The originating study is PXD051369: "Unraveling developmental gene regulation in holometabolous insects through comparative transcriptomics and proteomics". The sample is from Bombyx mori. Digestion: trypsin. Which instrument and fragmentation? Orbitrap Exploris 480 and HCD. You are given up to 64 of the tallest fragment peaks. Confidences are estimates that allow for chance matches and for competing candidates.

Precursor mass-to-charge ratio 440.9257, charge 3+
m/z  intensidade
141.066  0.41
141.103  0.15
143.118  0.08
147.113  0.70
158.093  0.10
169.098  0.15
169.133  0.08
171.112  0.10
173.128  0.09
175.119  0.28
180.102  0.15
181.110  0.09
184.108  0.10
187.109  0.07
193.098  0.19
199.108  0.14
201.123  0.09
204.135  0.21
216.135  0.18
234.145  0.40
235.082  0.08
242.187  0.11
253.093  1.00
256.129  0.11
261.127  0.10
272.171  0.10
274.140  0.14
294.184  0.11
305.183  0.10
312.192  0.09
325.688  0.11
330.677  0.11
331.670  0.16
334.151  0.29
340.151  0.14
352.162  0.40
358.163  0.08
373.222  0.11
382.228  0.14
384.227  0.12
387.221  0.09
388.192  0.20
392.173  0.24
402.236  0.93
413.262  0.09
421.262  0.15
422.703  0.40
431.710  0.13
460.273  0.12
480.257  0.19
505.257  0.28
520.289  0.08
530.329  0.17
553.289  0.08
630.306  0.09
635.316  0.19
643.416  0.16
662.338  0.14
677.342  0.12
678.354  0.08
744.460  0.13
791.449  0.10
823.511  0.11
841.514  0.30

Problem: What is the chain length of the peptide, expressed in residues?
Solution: A total of 12 residues.

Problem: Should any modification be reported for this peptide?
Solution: The answer is no.

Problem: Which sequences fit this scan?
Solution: HDVKPTLKPASK
Assignment confidence: high
Competing matches: none close

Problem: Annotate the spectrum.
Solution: 141.10 (internal PA-CO) | 147.11 (y1) | 169.10 (internal PA) | 171.11 (internal PT-CO) | 199.11 (internal PT) | 216.14 (y2-H2O) | 234.15 (y2) | 235.08 (b2-H2O) | 242.19 (internal LK) | 253.09 (b2) | 256.13 (internal PAS) | 294.18 (internal PTL-H2O) | 305.18 (y3) | 312.19 (internal PTL) | 330.68 (b6-H2O^2+) | 334.15 (b3-H2O) | 352.16 (b3) | 384.23 (y4-H2O) | 387.22 (b7-H2O^2+) | 402.24 (y4) | 421.26 (y8^2+) | 460.27 (b8^2+) | 480.26 (b4) | 530.33 (y5) | 643.42 (y6) | 678.35 (b6) | 744.46 (y7) | 791.45 (b7) | 823.51 (y8-H2O) | 841.51 (y8)

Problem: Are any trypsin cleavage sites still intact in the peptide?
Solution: Zero missed sites.

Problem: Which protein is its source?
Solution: Inter-alpha-trypsin inhibitor heavy chain H4-like (A0A8R2HM57), residues 385 to 396 (other genes whose proteins hold it: 3).

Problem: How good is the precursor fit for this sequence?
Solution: Using the theoretical m/z of 440.9260, one obtains an error of -0.7 ppm.